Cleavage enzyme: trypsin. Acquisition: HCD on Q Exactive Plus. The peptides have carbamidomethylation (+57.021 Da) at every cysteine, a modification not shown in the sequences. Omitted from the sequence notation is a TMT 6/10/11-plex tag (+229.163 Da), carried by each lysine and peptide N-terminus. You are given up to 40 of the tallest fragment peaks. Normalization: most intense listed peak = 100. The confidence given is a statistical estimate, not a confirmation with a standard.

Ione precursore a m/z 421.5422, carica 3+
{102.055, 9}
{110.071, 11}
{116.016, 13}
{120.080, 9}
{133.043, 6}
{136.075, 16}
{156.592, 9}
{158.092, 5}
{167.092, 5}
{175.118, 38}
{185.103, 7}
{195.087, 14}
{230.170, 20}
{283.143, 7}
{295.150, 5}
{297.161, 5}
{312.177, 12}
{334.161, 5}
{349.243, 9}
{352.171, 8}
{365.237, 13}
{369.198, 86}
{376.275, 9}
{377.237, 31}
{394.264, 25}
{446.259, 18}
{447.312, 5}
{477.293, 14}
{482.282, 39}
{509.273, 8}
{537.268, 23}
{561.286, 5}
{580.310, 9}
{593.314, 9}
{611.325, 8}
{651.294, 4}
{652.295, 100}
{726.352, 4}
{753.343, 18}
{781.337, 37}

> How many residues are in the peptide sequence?
Residues: 8.

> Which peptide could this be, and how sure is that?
{"FCDELGHR": 0.99}

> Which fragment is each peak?
175.118 [y(1)], 312.177 [y(2)], 156.592 [y(2)^2], 369.198 [y(3)], 185.103 [y(3)^2], 482.282 [y(4)], 611.325 [y(5)], 726.352 [y(6)], 377.237 [b(1)], 537.268 [b(2)], 652.295 [b(3)], 781.337 [b(4)], 158.092 [y(1)-17], 295.150 [y(2)-17], 352.171 [y(3)-17], 593.314 [y(5)-18], 297.161 [y(5)-18^2], 349.243 [a(1)], 509.273 [a(2)], 753.343 [a(4)], 167.092 [internal GH-28], 195.087 [internal GH], 102.055 [immonium E], 110.071 [immonium H], 120.080 [immonium F], 133.043 [immonium C(cam)], 230.170 [whole tag]

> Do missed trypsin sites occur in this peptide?
Zero.

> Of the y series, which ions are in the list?
y1, y2, y3, y4, y5 and y6.

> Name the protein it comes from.
fumarate reductase (NADH) (CTHT_0054940, G0SBV6, Chaetomium thermophilum), residues 286 to 293.